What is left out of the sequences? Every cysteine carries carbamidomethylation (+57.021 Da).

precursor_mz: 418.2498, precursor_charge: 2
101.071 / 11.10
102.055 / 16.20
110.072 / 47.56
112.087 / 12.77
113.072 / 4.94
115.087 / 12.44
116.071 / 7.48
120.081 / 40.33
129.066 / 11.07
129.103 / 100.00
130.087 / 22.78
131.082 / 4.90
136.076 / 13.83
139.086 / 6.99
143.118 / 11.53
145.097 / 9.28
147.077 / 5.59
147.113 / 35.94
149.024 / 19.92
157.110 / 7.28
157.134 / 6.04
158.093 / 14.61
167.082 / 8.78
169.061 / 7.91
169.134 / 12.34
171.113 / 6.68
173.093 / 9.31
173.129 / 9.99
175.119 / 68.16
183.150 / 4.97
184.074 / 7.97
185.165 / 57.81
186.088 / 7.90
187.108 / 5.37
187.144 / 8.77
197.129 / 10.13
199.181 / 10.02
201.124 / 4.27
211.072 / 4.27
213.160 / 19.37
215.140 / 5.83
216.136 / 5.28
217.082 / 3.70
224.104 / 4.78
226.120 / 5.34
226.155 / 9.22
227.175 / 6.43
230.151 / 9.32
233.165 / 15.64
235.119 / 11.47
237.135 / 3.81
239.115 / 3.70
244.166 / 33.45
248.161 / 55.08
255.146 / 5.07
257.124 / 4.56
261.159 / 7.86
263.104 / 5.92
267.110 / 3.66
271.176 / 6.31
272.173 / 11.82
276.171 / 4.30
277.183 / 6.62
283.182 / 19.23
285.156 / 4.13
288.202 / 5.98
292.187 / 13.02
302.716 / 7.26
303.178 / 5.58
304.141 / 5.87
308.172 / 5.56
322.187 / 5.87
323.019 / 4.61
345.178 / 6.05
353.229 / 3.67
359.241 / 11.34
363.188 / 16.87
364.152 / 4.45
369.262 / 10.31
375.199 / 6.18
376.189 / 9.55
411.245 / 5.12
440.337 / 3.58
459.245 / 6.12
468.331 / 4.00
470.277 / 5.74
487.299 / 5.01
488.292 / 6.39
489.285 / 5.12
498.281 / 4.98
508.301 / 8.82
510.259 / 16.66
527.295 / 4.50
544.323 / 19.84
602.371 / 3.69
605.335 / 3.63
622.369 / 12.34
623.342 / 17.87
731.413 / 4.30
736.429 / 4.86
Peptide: VLLFDTK
Est. probability: 99%
Mods: none | Mass error: -0.1 ppm | Matched intensity: 35% | Organism: Neurospora crassa | Observed mass: 834.485 Da | Order taken from the database: none
Peaks accounted for: y1 at 147.113; y2 at 248.161; y3 at 363.188; y4 at 510.259; y5 at 623.342; y6 at 736.429; b2 at 213.160; y1-H2O at 129.103; y1-NH3 at 130.087; y2-H2O at 230.151; y3-H2O at 345.178; y5-H2O at 605.335; a2 at 185.165; internal-FDT at 364.152; internal-LFD at 376.189; immonium F at 120.081

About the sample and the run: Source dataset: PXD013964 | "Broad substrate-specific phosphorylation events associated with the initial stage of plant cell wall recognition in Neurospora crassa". Sample origin: Neurospora crassa. Conditions of this sample: strain: FGSC 2489; genotype: wild type; medium: Vogel's salts, pre-grown on 2% sucrose; treatment: glucomannodextrins; dose: 2 mM; time: 2 minute; extract: IMAC phosphopeptide enrichment. Proteolytic enzyme: trypsin. Tandem mass spectra were obtained on Q Exactive.